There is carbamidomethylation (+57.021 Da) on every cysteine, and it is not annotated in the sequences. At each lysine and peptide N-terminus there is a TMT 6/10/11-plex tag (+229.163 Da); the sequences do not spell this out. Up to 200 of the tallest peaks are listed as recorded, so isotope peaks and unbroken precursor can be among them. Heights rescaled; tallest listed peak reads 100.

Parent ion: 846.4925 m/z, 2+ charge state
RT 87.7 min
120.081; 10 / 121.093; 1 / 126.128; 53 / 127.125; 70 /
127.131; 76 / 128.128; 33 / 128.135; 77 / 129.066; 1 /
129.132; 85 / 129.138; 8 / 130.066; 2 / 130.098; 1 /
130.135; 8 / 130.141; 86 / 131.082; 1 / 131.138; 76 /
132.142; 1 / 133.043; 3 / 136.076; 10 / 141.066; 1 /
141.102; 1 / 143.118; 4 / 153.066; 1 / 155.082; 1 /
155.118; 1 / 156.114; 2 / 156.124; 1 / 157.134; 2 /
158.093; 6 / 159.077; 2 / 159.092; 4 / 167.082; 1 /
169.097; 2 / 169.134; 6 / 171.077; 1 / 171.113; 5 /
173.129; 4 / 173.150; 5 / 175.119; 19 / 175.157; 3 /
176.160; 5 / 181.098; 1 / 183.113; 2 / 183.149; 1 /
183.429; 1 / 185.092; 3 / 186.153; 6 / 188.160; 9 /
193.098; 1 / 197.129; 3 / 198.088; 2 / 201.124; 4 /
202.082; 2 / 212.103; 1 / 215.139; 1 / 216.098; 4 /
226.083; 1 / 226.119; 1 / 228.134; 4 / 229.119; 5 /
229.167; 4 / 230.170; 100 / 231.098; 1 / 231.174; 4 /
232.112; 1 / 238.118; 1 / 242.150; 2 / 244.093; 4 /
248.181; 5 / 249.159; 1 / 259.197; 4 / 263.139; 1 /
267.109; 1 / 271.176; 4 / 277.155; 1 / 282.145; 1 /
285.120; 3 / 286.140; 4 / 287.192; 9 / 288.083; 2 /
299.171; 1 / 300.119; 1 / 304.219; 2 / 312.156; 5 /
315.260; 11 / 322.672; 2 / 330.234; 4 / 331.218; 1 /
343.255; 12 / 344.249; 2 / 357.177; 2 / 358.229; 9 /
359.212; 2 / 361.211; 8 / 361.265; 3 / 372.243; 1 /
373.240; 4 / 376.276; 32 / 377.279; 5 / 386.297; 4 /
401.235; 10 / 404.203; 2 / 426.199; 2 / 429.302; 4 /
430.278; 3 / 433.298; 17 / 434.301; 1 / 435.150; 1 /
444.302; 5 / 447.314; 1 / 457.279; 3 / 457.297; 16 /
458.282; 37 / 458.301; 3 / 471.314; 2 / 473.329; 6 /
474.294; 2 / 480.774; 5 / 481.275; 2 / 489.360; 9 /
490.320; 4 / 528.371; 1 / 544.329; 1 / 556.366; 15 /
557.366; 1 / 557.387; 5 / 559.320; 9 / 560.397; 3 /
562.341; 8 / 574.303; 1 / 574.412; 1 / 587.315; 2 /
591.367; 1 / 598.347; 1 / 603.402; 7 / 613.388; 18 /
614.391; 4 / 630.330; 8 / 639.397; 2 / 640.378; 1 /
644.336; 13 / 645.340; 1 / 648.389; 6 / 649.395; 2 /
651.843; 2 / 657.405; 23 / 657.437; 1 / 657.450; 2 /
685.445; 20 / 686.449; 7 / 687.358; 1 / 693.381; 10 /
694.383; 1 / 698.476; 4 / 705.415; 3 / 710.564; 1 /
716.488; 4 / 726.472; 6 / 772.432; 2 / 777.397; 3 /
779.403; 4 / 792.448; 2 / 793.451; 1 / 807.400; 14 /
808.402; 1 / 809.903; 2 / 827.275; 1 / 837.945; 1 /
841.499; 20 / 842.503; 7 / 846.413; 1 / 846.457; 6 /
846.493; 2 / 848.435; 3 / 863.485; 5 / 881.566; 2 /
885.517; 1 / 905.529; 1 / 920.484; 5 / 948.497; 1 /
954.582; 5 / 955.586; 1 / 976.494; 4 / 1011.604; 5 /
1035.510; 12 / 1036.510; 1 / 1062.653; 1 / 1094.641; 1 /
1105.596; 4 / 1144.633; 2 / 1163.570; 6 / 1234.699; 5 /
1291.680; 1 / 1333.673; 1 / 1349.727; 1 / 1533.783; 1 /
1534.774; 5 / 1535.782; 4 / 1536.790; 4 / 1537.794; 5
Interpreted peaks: 120.081 = imm F, 126.128 = tag reporter, 127.125 = tag reporter, 127.131 = tag reporter, 128.128 = tag reporter, 128.135 = tag reporter, 129.132 = tag reporter, 129.138 = tag reporter, 130.135 = tag reporter, 130.141 = tag reporter, 131.138 = tag reporter, 132.142 = tag reporter isotope, 230.170 = whole tag, 231.174 = whole tag isotope, 315.260 = a1, 343.255 = b1, 376.276 = y1, 377.279 = y1 isotope, 458.282 = b2, 489.360 = y2, 603.402 = y3, 630.330 = b4, 698.476 = y4-H2O, 716.488 = y4, 777.397 = b5, 846.493 = precursor++, 848.435 = b6, 948.497 = a7, 976.494 = b7, 1062.653 = y7, 1234.699 = y9, 1349.727 = y10
Proposed sequence: LN[+0.9840]GDFAQLNLK
Assignment confidence: very strong
PTMs: deamidation on N2
Molecular formula: C71[13C]8H128N16[15N]2O22
Error: +2.6 ppm
Matched intensity: 57%
Cleavages seen: 9 of 10
Species: Mus musculus
Precursor neutral mass: 1690.970 Da
Residues the ladder does not order: G3-D4

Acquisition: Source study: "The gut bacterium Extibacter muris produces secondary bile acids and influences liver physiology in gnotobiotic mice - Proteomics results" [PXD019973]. The sample was prepared from Mus musculus. Experimental condition: material: liver. Enzyme used for proteolysis: trypsin. Recorded on Q Exactive HF.